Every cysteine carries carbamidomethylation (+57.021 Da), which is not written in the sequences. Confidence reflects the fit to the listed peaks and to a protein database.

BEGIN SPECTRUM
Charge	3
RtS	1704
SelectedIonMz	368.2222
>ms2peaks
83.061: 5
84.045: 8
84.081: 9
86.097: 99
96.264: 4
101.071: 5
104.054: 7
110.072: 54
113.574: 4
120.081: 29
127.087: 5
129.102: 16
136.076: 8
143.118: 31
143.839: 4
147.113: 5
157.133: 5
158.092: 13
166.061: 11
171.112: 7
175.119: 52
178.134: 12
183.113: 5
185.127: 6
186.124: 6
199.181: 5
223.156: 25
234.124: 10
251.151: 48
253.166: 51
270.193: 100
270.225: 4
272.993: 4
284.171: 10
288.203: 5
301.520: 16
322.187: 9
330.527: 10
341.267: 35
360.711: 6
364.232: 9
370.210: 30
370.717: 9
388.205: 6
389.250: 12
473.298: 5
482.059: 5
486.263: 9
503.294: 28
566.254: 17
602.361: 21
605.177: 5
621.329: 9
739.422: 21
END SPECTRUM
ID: LHLHVNTLR
Confidence: 99%
Competing matches: none in contention
Modifications: none
Chemical formula: C49H83N17O12
Calculated mass: 1101.6407 Da
Precursor error: +3.7 ppm
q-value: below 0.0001
From protein: PucR family transcriptional regulator ligand-binding domain-containing protein (OGH68_29870, A0ABY6II75)
Residues: 524-532
Species: Streptomyces peucetius
Order not fixed by the main ion series: none
Peak annotations: 175.12 [y1]; 288.20 [y2]; 389.25 [y3]; 503.29 [y4]; 602.36 [y5]; 739.42 [y6]; 370.21 [y6++]; 330.53 [y8+++]; 251.15 [b2]; 364.23 [b3]; 158.09 [y1-NH3]; 270.19 [y2-H2O]; 186.12 [y3-H2O++]; 486.26 [y4-NH3]; 223.16 [a2]; 86.10 [Imm-L/I]; 110.07 [Imm-H]

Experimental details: Sample source (organism): Streptomyces peucetius subsp. caesius. Digestion enzyme: trypsin. For these measurements the instrument was Q Exactive HF and fragmentation was done by HCD.